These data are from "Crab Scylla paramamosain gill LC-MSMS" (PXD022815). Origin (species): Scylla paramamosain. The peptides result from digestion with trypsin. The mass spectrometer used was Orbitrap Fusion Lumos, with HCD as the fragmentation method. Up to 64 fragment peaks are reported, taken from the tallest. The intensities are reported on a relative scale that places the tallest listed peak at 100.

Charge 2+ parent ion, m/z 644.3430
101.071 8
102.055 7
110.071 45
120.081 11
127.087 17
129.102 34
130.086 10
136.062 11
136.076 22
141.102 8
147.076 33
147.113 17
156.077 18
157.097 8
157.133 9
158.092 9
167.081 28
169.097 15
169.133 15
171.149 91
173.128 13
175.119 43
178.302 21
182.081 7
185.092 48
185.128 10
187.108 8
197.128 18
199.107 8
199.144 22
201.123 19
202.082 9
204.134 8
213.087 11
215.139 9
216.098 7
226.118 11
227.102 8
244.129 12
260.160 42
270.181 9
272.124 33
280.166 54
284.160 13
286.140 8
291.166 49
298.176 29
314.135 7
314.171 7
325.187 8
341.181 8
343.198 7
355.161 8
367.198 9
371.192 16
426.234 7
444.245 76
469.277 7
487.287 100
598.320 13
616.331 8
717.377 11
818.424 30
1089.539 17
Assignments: y5 at 487.287, a2 at 171.149, y3 at 291.166, y1-H2O at 129.102, internal-VDG at 272.124, y8 at 818.424, b2 at 199.144, y1 at 147.113, y11 at 1089.539, b4 at 371.192, internal-PVS at 284.160, y6-H2O at 598.320, internal-VSG at 244.129, y7 at 717.377, internal-VSG-H2O at 226.118, y1-NH3 at 130.086, internal-PVSG at 341.181, y2-NH3 at 187.108, y2 at 204.134, y6 at 616.331, a4 at 343.198, Imm-E at 102.055, b3 at 314.171, y5-H2O at 469.277
Call: VVDGVTTEPVSGK (0.99)
Formula: C55H94N14O21
Mass error: -0.3 ppm
Matched intensity: 42%
Cleavages seen: 10 of 12
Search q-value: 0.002
Source protein: Laminin subunit alpha (O3P69_010835, A0AAW0TGI6)
Residues: 3618-3630
Species: Scylla paramamosain
Measured neutral mass: 1286.671 Da
Peptide ends: one end was not made by the enzyme
Order taken from the database: P9-V10